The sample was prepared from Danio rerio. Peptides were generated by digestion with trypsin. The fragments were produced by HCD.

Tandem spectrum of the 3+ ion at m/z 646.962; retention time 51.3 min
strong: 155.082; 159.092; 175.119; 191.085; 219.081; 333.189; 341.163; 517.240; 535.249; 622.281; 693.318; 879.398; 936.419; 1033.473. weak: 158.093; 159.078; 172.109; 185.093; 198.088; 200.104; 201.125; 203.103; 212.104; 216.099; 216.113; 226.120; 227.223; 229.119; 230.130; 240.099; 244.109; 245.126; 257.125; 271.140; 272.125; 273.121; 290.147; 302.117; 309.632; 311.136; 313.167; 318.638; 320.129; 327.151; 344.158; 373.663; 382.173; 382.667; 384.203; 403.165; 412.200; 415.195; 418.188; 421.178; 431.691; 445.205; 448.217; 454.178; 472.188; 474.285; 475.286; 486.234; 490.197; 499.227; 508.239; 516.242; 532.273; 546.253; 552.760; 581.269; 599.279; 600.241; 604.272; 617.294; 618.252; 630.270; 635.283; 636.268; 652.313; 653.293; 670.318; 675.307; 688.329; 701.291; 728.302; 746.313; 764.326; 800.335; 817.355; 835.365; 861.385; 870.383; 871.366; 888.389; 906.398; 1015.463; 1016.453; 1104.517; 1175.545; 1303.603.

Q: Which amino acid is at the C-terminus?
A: Arginine, written R.

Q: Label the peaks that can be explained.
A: [(1033.47, "y10"), (693.32, "y7"), (622.28, "y6"), (159.09, "immonium W"), (936.42, "y9"), (517.24, "y10++"), (191.09, "a2"), (333.19, "y3"), (879.40, "y8"), (175.12, "y1"), (535.25, "y5"), (155.08, "int. PG"), (341.16, "int. PGW"), (219.08, "b2"), (412.20, "int. APGW"), (1104.52, "y11"), (403.17, "b4-H2O"), (448.22, "y4"), (817.36, "b8-H2O"), (1015.46, "y10-H2O"), (835.37, "b8"), (764.33, "b7"), (746.31, "b7-H2O"), (216.10, "y4-NH3++"), (1175.55, "y12"), (320.13, "b3"), (888.39, "b9-H2O"), (1016.45, "y10-NH3"), (906.40, "b9"), (185.09, "int. TT-H2O"), (271.14, "int. QAA"), (490.20, "b5-H2O"), (302.12, "b3-H2O"), (618.25, "b6-H2O"), (431.69, "y8-NH3++"), (158.09, "y1-NH3"), (636.27, "b6"), (244.11, "int. GW"), (675.31, "y7-H2O"), (257.13, "int. QQ"), (344.16, "int. SQQ"), (415.20, "int. SQQA"), (245.13, "y2-NH3"), (226.12, "int. APG"), (445.21, "int. TSQQ"), (159.08, "int. AS"), (652.31, "y13++"), (421.18, "b4"), (508.24, "y10-H2O++"), (172.11, "int. QA-CO"), (200.10, "int. QA"), (604.27, "y6-H2O"), (861.39, "y8-H2O"), (203.10, "int. TT"), (216.11, "int. GW-CO"), (552.76, "y11++"), (1303.60, "y13")]

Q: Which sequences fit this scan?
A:
* SMTTSQQAAPGWASSDASR, probability 99%

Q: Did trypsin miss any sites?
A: Zero.

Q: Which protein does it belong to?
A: Filamin-A isoform X1 (flna, A0A8M3AYA1), residues 2447 to 2465.

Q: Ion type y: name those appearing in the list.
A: y1, y3, y4, y5, y6, y7, y8, y9, y10, y11, y12 and y13.

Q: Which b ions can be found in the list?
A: b2, b3, b4, b6, b7, b8 and b9.